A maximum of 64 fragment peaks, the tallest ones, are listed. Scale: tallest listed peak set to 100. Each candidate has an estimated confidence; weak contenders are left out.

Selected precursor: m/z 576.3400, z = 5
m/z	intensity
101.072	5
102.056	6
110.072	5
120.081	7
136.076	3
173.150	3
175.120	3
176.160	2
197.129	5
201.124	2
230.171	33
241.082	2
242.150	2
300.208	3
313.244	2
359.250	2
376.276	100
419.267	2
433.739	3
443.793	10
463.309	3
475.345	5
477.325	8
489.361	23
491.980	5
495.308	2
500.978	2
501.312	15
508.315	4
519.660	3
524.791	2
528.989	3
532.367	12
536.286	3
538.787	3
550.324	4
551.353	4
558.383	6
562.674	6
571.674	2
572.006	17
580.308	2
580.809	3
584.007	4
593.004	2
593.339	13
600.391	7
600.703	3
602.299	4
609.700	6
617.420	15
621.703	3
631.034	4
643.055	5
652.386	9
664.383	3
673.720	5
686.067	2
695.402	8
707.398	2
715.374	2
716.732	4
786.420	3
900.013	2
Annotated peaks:
y1 +K(+229.16): 376.276
y2 +L: 489.361
y3 +Q: 617.420
b4(2+): 443.793
b5(2+) +E: 508.315
b7(3+) +EK(+229.16): 501.312
b8(3+) +M(+15.99): 550.324
b9(3+) +E: 593.339
b10(3+) +L: 631.034
b11(3+) +Q: 673.720
b12(3+) +E: 716.732
y1-17: 359.250
y3-17: 600.391
int. LQ: 242.150
imm(Q): 101.072
imm(E): 102.056
tag ion: 230.171
Call: (+229.16)-ALK(+229.16)DEEK(+229.16)M(+15.99)ELQEIQLK(+229.16) (0.90)
Modifications: a TMT 6/10/11-plex tag on the N-terminus, a TMT 6/10/11-plex tag on K3, a TMT 6/10/11-plex tag on K7, oxidation on M8 and a TMT 6/10/11-plex tag on K16 | Calculated monoisotopic mass: 2876.6704 Da | Error: -2.4 ppm | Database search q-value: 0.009 | Measured neutral mass: 2876.664 Da | Residues the ladder does not order: A1-D4, E6-K7

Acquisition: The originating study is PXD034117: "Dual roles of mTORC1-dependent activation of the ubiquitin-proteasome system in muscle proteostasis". The origin of the sample is Mus musculus. Experimental condition: material: skeletal muscle. Digestion enzyme: trypsin. Analysis was carried out on Q Exactive HF.